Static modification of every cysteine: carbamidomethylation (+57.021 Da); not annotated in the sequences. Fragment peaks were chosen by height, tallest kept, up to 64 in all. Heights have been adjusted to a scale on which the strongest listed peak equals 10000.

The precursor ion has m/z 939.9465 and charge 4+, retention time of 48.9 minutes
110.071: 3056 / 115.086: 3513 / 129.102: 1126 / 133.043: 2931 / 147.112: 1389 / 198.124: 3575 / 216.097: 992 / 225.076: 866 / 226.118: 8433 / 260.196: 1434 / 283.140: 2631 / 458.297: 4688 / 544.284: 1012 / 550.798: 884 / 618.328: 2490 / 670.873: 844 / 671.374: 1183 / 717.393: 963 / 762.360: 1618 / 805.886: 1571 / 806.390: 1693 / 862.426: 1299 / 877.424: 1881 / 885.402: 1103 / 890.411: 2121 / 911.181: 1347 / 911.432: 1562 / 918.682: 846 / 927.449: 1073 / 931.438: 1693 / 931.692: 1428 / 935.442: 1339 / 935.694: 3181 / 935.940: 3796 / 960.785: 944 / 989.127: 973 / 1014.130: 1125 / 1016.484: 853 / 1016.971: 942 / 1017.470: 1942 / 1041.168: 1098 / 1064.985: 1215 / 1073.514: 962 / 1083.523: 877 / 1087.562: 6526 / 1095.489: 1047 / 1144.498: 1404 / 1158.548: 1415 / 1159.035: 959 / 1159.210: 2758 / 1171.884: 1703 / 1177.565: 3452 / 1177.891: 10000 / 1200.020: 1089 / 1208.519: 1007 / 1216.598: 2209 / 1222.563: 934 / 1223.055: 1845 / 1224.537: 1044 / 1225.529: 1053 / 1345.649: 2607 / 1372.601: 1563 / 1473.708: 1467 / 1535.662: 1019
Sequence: PQGPQQRPPLLQQCCN(deam)ELHQEEPLCVCPTLK picked at isotope +1
Certainty: medium
Runners-up: PQGPQ(deam)QRPPLLQQCCN(deam)ELHQEEPLCVCPTLK, very low; PQGPQQ(deam)RPPLLQQCCN(deam)ELHQEEPLCVCPTLK, very low
Peak annotations for the leading candidate: [(147.112, "y1"), (260.196, "y2"), (458.297, "y4"), (618.328, "y5"), (717.393, "y6"), (877.424, "y7"), (1087.562, "y9"), (544.284, "y9²⁺"), (1216.598, "y10"), (1345.649, "y11"), (1473.708, "y12"), (805.886, "y13²⁺"), (862.426, "y14²⁺"), (1144.498, "y18²⁺"), (1208.519, "y19²⁺"), (1083.523, "y26³⁺"), (1158.548, "y28³⁺"), (1177.565, "y29³⁺"), (226.118, "b2"), (283.140, "b3"), (670.873, "b12²⁺"), (1016.971, "b17²⁺"), (1073.514, "b18²⁺"), (890.411, "b22³⁺"), (129.102, "y1-H2O"), (1200.020, "y19-NH3²⁺"), (1064.985, "b18-NH3²⁺"), (198.124, "a2"), (935.442, "precursor-NH3⁴⁺"), (110.071, "Imm-H"), (133.043, "Imm-C(cam)"), (671.374, "b12²⁺+i"), (806.390, "y13²⁺+i"), (935.694, "precursor-NH3⁴⁺+i"), (935.940, "precursor-NH3⁴⁺+2i"), (1017.470, "b17²⁺+i"), (1177.891, "y29³⁺+i")]

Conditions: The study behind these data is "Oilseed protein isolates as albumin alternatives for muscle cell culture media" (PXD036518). Experimental condition: organism: Brassica napus; material: rapeseed protein isolate; extract: alkaline extraction, acid precipitation, soluble at pH 7.2, ultrafiltration 3 kDa. Proteins were proteolysed with trypsin. Acquisition: HCD on Orbitrap Exploris 480.